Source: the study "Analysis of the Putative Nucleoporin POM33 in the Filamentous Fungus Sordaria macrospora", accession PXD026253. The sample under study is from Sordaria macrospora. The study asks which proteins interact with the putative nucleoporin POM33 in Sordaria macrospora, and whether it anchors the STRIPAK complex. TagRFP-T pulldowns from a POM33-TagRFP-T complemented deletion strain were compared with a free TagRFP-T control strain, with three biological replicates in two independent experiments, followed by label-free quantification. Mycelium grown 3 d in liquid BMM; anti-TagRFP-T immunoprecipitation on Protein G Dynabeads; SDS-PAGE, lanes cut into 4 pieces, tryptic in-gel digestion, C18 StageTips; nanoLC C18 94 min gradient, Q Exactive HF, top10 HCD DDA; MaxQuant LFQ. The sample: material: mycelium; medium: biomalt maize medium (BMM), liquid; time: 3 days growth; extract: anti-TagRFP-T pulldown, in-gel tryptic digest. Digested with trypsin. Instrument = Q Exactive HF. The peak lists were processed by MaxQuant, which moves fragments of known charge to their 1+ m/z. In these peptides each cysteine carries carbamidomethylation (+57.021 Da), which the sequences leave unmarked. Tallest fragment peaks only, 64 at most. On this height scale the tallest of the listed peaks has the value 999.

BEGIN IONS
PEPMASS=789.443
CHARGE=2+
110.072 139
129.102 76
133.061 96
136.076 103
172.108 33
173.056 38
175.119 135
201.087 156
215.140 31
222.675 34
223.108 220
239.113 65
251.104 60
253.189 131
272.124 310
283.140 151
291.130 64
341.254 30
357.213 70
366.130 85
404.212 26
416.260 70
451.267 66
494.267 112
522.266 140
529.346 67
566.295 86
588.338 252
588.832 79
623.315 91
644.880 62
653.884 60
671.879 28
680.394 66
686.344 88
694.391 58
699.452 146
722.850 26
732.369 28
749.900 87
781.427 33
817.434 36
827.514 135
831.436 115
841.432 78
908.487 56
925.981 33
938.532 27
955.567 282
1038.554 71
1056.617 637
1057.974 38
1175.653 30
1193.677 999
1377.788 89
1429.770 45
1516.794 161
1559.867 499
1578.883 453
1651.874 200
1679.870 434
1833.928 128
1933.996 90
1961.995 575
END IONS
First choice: AEAIHTQQGLLGALR
Certainty: near certain, 99%
Elemental formula: C68H116N22O21
Calculated monoisotopic mass: 1576.8685 Da
Backbone bonds with an ion: 10 of 14
Protein match: sphingolipid C(9)-methyltransferase (SMACR_02133, A0A8S8ZW78)
Residues: 488-502
Observed mass: 1576.871 Da
Order not fixed by the main ion series: A1-E2, G9-L10, G12-L14
Ion assignments: {"110.07": "imm(H)", "175.12": "y1", "201.09": "b2", "239.11": "internal-HT", "272.12": "b3", "416.26": "y4", "522.27": "b5", "529.35": "y5", "588.34": "y11-18^2", "588.83": "y11-17^2", "623.32": "b6", "644.88": "y12-18^2", "653.88": "y12^2", "680.39": "y13-18^2", "699.45": "y7", "827.51": "y8", "955.57": "y9", "1056.62": "y10", "1193.68": "y11", "1377.79": "y13"}